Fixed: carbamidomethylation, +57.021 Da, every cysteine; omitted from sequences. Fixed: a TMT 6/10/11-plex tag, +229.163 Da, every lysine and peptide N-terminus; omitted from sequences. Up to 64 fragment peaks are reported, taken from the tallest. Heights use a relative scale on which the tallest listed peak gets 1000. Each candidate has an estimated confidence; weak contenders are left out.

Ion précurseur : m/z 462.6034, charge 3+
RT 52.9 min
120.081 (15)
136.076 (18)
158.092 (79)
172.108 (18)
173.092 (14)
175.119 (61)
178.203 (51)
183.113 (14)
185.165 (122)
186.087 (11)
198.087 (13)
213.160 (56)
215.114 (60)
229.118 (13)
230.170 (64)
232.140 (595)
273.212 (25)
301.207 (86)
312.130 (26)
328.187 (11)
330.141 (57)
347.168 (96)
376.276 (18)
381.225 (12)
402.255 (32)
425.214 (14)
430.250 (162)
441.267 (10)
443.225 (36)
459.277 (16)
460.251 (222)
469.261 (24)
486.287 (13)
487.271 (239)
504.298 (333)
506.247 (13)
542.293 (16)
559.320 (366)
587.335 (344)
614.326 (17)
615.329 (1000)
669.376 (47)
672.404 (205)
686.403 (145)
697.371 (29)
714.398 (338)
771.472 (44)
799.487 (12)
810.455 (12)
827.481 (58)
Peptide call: AEGQVLVLDGR
Confidence: high, 99%
Other candidates: none
PTMs: only the fixed ones
Explained intensity: 88%
Cleavages seen: 10 of 10
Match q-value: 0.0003
Species: Mus musculus
Residues whose order the peaks leave open: none
Assignments: y1-NH3 = 158.092, y1 = 175.119, internal VL-CO = 185.165, internal GQ = 186.087, internal VL = 213.160, y2-NH3 = 215.114, internal LD = 229.118, intact tag = 230.170, y2 = 232.140, a1 = 273.212, b1 = 301.207, internal VLD = 328.187, y3-NH3 = 330.141, y3 = 347.168, a2 = 402.255, b2 = 430.250, y8-H2O++ = 441.267, y4-NH3 = 443.225, a3 = 459.277, y4 = 460.251, b3-H2O = 469.261, b3 = 487.271, y5-NH3 = 542.293, y5 = 559.320, a4 = 587.335, b4 = 615.329, y6 = 672.404, a5 = 686.403, b5-NH3 = 697.371, b5 = 714.398, y7 = 771.472, a6 = 799.487, b6-NH3 = 810.455, b6 = 827.481

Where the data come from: Biological source: Mus musculus. The sample: run type: fraction series; material: liver; genotype: Hlcs floxed; time: 24 h fasted; tmt mix: eGFP-injected control and iCre-injected Hlcs liver knockout; fraction: 18. For digestion, trypsin was used. Fragmentation: HCD; instrument: Orbitrap Fusion Lumos.